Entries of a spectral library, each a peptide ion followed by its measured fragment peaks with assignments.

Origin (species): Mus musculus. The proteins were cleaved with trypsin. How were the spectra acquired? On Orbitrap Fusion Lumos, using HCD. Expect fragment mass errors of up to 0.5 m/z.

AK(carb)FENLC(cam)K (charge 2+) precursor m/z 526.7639
    120.17 32.5% "F immonium"
    127.27 51.6%
    129.28 55.6% "y1-H2O"
    136.04 17.9%
    147.22 31.8% "y1"
    175.09 24.7%
    185.34 21.5%
    198.22 28.0%
    200.22 33.9%
    215.32 15.8% "a2"
    226.23 61.1% "b2-NH3"
    243.25 87.0% "b2"
    244.51 21.0%
    274.29 19.3%
    307.29 38.3% "y2"
    362.24 14.7% "a3"
    391.29 15.5%
    397.39 22.8%
    405.84 41.6% "y6(2+)"
    413.23 26.2%
    414.28 15.0%
    420.17 18.9% "y3"
    482.93 26.5%
    491.13 16.2%
    496.60 16.9%
    498.48 16.4%
    499.33 18.7%
    504.51 26.4%
    505.55 100.0%
    508.43 26.2%
    509.34 37.8%
    517.40 56.2%
    518.38 34.6%
    519.11 17.1%
    520.99 47.2%
    522.23 26.2%
    534.41 45.6% "y4"
    663.41 69.2% "y5"
    810.35 82.0% "y6"
    811.38 37.0% "y6+i"
Estimated confidence: probable, 90%

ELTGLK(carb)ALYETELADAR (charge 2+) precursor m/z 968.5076
    129.49 22.0%
    159.14 20.3%
    185.34 21.0%
    215.29 31.2% "a2"
    243.18 37.8% "b2"
    244.34 35.4%
    246.37 80.3% "y2"
    342.47 27.6%
    344.37 22.3%
    357.35 32.3%
    361.29 32.1% "y3"
    365.59 25.4%
    383.23 42.4% "b4-H2O"
    401.30 27.9% "b4"
    432.21 38.4% "y4"
    445.24 25.8%
    468.27 31.6%
    486.29 37.6% "a5"
    496.46 69.9%
    514.31 38.1% "b5"
    530.76 23.3%
    543.12 31.1%
    545.19 23.9% "y5"
    571.70 18.1%
    650.15 26.0%
    654.16 23.5%
    668.23 36.2%
    672.47 18.5%
    674.38 38.0% "y6"
    686.68 22.9%
    721.42 25.5%
    739.15 25.3%
    756.41 22.3% "b7"
    775.37 49.1% "y7"
    904.00 19.7% "y16(2+)"
    1067.46 47.2% "y9"
    1180.56 62.3% "y10"
    1251.62 100.0% "y11"
    1252.41 35.9%
    1253.24 18.1%
Estimated confidence: probable, 90%